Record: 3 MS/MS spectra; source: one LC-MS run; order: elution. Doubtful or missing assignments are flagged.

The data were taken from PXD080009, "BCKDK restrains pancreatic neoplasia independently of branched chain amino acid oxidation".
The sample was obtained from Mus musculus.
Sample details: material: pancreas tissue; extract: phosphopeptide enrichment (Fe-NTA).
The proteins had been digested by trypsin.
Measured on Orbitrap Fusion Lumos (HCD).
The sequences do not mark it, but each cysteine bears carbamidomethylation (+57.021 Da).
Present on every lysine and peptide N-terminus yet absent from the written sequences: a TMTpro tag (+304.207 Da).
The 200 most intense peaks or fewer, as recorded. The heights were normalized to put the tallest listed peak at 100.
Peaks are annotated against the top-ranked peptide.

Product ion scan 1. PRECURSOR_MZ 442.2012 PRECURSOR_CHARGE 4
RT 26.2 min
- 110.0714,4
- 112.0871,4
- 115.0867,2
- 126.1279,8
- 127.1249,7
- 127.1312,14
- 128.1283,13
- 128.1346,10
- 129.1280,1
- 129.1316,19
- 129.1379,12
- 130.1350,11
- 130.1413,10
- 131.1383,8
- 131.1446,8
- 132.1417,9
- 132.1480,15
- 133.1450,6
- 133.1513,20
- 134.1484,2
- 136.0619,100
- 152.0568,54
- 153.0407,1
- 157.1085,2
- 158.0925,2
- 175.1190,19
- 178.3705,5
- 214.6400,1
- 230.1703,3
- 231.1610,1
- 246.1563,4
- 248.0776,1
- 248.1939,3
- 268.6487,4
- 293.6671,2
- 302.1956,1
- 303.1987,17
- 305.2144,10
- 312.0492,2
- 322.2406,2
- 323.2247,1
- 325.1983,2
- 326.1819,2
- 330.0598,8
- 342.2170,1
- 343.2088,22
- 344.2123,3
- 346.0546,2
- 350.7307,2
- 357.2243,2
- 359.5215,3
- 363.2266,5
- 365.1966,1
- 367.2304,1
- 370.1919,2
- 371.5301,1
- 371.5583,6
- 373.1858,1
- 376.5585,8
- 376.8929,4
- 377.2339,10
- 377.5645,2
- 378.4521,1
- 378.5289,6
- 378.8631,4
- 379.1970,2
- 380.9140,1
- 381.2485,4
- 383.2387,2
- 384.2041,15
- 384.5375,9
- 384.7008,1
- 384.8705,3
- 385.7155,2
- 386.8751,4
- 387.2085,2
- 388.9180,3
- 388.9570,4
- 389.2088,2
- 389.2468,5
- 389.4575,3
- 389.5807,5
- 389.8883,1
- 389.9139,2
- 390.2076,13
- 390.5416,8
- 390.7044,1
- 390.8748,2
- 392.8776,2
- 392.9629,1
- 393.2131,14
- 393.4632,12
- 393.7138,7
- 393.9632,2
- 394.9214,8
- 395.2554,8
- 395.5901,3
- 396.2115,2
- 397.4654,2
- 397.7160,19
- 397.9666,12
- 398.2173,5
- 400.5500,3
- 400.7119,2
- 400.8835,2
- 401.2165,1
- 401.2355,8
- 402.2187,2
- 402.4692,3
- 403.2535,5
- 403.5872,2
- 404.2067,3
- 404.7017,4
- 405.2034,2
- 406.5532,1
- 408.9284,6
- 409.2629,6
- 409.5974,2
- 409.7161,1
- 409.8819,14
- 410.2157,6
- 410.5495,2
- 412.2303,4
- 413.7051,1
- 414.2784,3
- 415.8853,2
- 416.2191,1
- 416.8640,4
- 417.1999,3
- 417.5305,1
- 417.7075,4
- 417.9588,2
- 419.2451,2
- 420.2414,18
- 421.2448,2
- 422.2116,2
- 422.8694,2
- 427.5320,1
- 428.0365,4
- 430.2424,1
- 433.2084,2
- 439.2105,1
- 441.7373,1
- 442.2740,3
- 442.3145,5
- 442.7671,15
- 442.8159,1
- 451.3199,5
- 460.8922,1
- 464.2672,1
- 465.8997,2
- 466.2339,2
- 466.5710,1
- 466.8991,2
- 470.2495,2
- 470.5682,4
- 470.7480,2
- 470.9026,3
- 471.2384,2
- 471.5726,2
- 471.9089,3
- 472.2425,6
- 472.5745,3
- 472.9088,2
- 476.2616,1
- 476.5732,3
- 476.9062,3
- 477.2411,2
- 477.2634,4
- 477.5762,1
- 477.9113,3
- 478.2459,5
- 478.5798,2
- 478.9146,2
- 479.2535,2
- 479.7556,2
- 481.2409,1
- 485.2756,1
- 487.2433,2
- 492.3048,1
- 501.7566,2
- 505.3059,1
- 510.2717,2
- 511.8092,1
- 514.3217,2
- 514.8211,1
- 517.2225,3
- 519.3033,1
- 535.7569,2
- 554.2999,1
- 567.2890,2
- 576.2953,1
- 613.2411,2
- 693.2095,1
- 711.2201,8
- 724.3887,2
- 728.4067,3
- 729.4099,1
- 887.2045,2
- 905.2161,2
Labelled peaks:
ion	m/z
y1+	175.12
y2+	246.16
y3+	343.21
b1+	420.24
b2+	477.26
b4++	385.72
y1-H2O+	157.11
y1-NH3+	158.09
y3-H2O+	325.20
y3-NH3+	326.18
y4-H3PO4+	412.23
b6-H3PO4++	501.76
parent-H3PO4++++	417.71
imm. H	110.07
imm. R-NH3	112.09
intact tag	305.21
tag reporter	126.13
tag reporter	127.12
tag reporter	127.13
tag reporter	128.13
tag reporter	128.13
tag reporter	129.13
tag reporter	129.13
tag reporter	129.14
tag reporter	130.14
tag reporter	130.14
tag reporter	131.14
tag reporter	131.14
tag reporter	132.14
tag reporter	132.15
tag reporter	133.15
tag reporter	133.15
tag reporter	134.15
y3+ M+1	344.21
parent-H3PO4++++ M+1	417.96
b1+ M+1	421.24
Rank 1: DGHRYS[+79.9663]RS[+79.9663]PAR, 65%; else DGHRY[+79.9663]SRS[+79.9663]PAR, 20%
The peaks do not settle the modification site.

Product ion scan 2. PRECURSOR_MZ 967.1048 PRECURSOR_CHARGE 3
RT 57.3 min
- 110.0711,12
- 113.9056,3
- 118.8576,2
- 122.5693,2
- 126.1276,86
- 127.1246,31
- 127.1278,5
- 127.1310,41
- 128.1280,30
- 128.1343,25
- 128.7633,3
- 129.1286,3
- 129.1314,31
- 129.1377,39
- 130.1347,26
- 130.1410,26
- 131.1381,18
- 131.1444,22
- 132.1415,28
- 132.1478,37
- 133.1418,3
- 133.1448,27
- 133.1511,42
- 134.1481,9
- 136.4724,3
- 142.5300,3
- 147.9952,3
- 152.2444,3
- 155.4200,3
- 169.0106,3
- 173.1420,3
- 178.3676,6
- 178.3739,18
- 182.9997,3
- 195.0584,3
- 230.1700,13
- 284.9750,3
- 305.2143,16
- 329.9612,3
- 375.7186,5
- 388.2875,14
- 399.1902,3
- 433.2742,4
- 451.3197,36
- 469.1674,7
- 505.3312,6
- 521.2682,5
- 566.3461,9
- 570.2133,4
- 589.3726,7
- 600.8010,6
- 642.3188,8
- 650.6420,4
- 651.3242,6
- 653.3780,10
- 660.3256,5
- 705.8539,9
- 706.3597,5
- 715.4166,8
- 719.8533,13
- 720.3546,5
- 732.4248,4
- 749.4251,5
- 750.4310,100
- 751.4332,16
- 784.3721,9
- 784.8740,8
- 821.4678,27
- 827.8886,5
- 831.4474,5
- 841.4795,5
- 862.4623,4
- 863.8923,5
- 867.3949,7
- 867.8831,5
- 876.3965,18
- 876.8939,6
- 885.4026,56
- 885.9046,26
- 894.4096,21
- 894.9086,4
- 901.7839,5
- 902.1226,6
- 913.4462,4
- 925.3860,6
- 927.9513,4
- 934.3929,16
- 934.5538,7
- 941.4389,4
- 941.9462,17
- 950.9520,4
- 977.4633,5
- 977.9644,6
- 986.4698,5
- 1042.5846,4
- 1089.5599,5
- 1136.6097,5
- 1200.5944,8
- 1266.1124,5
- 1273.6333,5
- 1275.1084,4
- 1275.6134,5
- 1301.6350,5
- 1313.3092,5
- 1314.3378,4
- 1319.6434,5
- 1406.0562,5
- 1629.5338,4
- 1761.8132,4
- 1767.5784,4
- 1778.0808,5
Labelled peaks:
ion	m/z
y1+	451.32
y2+	566.35
y3+	653.38
y4+	750.43
y4++	375.72
y5+	821.47
y6+	934.55
b1+	433.27
b2+	589.37
b5+	862.46
y4-H2O+	732.42
b4-H2O+	715.42
b8-H3PO4+	1089.56
b10-H3PO4+	1319.64
b10-H3PO4++	660.33
b14-H3PO4++	934.39
imm. H	110.07
intact tag	305.21
tag reporter	126.13
tag reporter	127.12
tag reporter	127.13
tag reporter	127.13
tag reporter	128.13
tag reporter	128.13
tag reporter	129.13
tag reporter	129.13
tag reporter	129.14
tag reporter	130.13
tag reporter	130.14
tag reporter	131.14
tag reporter	131.14
tag reporter	132.14
tag reporter	132.15
tag reporter	133.14
tag reporter	133.14
tag reporter	133.15
tag reporter	134.15
y4+ M+1	751.43
Rank 1: QRGSETGS[+79.9663]ETHES[+79.9663]DLAPSDK, 30%; else QRGSET[+79.9663]GSETHES[+79.9663]DLAPSDK, 20%; else QRGSETGSET[+79.9663]HES[+79.9663]DLAPSDK, 15%; else QRGS[+79.9663]ETGSETHES[+79.9663]DLAPSDK, 10%
The peaks do not settle the modification site.

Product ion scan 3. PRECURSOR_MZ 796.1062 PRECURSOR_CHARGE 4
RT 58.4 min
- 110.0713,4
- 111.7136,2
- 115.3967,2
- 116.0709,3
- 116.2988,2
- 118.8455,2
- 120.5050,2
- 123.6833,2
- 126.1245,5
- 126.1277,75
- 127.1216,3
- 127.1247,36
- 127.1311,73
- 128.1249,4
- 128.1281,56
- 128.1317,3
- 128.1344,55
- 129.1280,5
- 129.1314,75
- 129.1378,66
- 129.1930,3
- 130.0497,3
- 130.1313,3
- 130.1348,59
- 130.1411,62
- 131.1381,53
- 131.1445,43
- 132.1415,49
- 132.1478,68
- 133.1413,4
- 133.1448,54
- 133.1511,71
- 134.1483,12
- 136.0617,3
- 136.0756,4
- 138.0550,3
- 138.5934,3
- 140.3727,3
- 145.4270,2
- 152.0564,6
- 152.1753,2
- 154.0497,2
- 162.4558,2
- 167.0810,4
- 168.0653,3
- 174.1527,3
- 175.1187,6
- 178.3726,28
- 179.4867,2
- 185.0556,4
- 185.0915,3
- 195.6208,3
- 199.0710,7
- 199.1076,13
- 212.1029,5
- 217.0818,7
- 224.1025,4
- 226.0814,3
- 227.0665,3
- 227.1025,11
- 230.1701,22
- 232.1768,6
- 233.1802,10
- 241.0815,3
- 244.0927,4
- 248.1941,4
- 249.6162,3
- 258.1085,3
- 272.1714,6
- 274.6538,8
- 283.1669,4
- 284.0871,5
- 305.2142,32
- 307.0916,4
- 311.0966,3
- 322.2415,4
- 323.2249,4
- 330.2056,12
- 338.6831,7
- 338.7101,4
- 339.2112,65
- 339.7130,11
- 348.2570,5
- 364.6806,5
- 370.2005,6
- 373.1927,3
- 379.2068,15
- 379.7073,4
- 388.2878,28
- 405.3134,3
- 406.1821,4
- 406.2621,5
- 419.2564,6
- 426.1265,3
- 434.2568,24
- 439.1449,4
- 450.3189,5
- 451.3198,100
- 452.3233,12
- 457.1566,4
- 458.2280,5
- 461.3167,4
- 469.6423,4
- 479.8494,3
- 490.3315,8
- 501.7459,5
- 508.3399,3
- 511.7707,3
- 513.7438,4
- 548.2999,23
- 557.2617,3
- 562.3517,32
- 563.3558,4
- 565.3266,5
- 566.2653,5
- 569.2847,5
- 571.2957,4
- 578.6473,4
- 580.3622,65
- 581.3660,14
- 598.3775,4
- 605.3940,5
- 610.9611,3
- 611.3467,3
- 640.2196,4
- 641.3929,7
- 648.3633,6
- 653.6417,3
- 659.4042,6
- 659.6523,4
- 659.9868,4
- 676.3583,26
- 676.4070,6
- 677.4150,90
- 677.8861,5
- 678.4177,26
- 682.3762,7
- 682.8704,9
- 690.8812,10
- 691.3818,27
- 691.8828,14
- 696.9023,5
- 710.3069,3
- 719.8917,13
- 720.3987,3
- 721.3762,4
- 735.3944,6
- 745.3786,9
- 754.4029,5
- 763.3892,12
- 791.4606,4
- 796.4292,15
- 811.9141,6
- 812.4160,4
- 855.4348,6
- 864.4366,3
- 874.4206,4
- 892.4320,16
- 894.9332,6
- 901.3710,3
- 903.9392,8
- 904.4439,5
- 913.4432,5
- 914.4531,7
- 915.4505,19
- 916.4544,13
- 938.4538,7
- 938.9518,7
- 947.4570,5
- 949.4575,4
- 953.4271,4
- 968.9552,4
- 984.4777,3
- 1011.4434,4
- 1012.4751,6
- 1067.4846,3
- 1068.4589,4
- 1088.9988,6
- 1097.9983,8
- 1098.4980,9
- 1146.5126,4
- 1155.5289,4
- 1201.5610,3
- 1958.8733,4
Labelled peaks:
ion	m/z
y1+	451.32
y2+	580.36
y3+	677.42
y3++	339.21
y4+	791.46
b1+	434.26
b2+	548.30
b3+	676.36
b4+	763.39
b5+	892.43
b6+	949.46
b7++	691.38
b8++	719.89
y2-H2O+	562.35
y3-H2O+	659.40
y3-H2O++	330.21
b4-H2O+	745.38
b5-H2O+	874.42
b7-H2O++	682.38
b7-NH3++	682.87
b9-H3PO4++	754.40
b10-H3PO4++	811.91
b11-H3PO4++	855.43
b12-NH3++	953.43
a1+	406.26
a3+	648.36
a4+	735.39
a5+	864.44
internal SE-H2O	199.07
internal PE-CO	199.11
internal NP	212.10
internal SE	217.08
internal PE	227.10
internal GK	490.33
intact tag	305.21
tag reporter	126.12
tag reporter	126.13
tag reporter	127.12
tag reporter	127.12
tag reporter	127.13
tag reporter	128.12
tag reporter	128.13
tag reporter	128.13
tag reporter	128.13
tag reporter	129.13
tag reporter	129.13
tag reporter	129.14
tag reporter	130.13
tag reporter	130.13
tag reporter	130.14
tag reporter	131.14
tag reporter	131.14
tag reporter	132.14
tag reporter	132.15
tag reporter	133.14
tag reporter	133.14
tag reporter	133.15
tag reporter	134.15
y3++ M+1	339.71
y1+ M+1	452.32
y2-H2O+ M+1	563.36
y2+ M+1	581.37
y3+ M+1	678.42
b7++ M+1	691.88
b8++ M+1	720.40
b10-H3PO4++ M+1	812.42
Rank 1: ENQSEGKGS[+79.9663]DSDS[+79.9663]EGDNPEK, 85%; else ENQSEGKGS[+79.9663]DS[+79.9663]DSEGDNPEK, 10%
The peaks do not settle the modification site.